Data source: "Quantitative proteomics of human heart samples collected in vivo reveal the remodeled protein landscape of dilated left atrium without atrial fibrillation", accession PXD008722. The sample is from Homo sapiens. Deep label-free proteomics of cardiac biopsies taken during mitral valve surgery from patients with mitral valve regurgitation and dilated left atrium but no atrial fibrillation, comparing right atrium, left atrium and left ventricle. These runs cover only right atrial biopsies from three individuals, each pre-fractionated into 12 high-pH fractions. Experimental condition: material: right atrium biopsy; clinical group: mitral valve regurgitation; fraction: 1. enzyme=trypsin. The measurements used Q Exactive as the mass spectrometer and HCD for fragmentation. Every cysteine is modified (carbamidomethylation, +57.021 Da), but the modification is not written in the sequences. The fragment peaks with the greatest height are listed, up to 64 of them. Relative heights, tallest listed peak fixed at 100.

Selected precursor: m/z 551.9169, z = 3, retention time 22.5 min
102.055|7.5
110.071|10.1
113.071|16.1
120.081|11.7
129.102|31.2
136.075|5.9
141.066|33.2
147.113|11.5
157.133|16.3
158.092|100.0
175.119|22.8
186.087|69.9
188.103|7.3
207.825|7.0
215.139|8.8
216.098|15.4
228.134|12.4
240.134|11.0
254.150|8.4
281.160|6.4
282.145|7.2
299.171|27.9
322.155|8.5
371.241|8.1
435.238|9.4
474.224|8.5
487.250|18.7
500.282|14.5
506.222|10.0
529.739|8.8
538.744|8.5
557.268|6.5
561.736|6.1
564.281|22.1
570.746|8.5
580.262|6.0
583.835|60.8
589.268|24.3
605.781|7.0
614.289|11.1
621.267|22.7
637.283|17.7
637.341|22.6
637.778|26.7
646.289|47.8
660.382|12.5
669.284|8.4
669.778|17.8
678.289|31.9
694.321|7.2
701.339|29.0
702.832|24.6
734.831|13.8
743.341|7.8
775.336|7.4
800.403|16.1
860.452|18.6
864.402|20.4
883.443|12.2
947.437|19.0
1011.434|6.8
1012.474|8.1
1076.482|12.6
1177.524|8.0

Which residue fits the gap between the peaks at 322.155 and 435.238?
The step is 113.083; leucine or isoleucine (L/I) has residue mass 113.084 and matches it.

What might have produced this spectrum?
NAINTEM[Oxidation]YHEIM[Oxidation]R, probability 99%

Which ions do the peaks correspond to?
m/z 102.06: immonium E
m/z 110.07: immonium H
m/z 136.08: immonium Y
m/z 158.09: a2
m/z 175.12: y1
m/z 186.09: b2
m/z 188.10: internal-NT-28
m/z 216.10: internal-NT
m/z 228.13: internal-IN
m/z 281.16: b3-18
m/z 282.15: b3-17
m/z 299.17: b3
m/z 322.16: y2
m/z 371.24: y3-64
m/z 435.24: y3
m/z 474.22: y7-64^2+
m/z 500.28: y4-64
m/z 506.22: y7^2+
m/z 538.74: y8-64^2+
m/z 561.74: y8-18^2+
m/z 564.28: y4
m/z 570.75: y8^2+
m/z 589.27: y9-64^2+
m/z 621.27: y9^2+
m/z 637.34: y5-64
m/z 646.29: y10-64^2+
m/z 669.28: y10-18^2+
m/z 669.78: y10-17^2+
m/z 678.29: y10^2+
m/z 701.34: y5
m/z 702.83: y11-64^2+
m/z 734.83: y11^2+
m/z 800.40: y6-64
m/z 864.40: y6
m/z 947.44: y7-64
m/z 1011.43: y7
m/z 1076.48: y8-64
m/z 1177.52: y9-64

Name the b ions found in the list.
b2 and b3.

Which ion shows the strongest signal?
m/z 158.092 is identified as a2, representing the first 2 residues (NA), charge 1+, minus CO.

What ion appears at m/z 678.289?
The peak at m/z 678.289 comes from y10^2+, that is, the last 10 residues (NTEMYHEIMR), charge 2+.